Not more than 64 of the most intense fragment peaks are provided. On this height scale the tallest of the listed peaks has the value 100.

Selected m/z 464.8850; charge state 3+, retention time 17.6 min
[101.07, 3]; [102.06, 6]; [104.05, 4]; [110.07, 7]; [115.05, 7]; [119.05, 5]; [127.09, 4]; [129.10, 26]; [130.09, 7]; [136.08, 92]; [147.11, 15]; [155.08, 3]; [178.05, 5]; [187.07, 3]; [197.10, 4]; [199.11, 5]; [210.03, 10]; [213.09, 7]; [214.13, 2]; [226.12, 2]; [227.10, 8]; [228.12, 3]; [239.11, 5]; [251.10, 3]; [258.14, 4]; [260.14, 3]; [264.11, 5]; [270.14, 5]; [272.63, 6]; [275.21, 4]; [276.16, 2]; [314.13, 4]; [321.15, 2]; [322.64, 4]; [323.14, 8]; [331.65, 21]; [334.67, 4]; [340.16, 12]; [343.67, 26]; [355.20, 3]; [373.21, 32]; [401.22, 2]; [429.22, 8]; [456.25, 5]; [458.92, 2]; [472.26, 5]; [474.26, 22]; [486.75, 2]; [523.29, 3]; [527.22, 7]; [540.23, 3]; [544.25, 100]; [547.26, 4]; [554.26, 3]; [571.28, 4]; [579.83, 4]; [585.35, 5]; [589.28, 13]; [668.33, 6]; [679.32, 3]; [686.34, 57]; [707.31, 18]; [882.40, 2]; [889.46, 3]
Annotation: 147.11 [y1], 276.16 [y2], 373.21 [y3], 474.26 [y4], 589.28 [y5], 686.34 [y6], 343.67 [y6²⁺], 214.13 [b2], 429.22 [b4], 544.25 [b5], 272.63 [b5²⁺], 707.31 [b6], 129.10 [y1-H2O], 130.09 [y1-NH3], 258.14 [y2-H2O], 355.20 [y3-H2O], 456.25 [y4-H2O], 571.28 [y5-H2O], 668.33 [y6-H2O], 334.67 [y6-H2O²⁺], 197.10 [b2-NH3], 527.22 [b5-NH3], 264.11 [b5-NH3²⁺], 401.22 [a4], 679.32 [a6], 199.11 [internal-TP], 213.09 [internal-PD], 227.10 [internal-PE], 540.23 [internal-PDTPE], 101.07 [immonium Q], 102.06 [immonium E], 136.08 [immonium Y]
Proposed peptides:
#1 GRSQDYPDTPEK (99%)
Modifications: none; Chemical formula: C58H89N17O23; Monoisotopic mass: 1391.6317 Da; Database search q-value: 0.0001; Protein: Regulating synaptic membrane exocytosis protein 1 (RIMS1, Q86UR5); Protein's organism: Homo sapiens

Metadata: The sample is from Homo sapiens. Experimental condition: material: brain; extract: sarkosyl-insoluble fraction; method: label-free LC-MS/MS, Q Exactive Plus. Proteolysis: trypsin. Fragmented by HCD.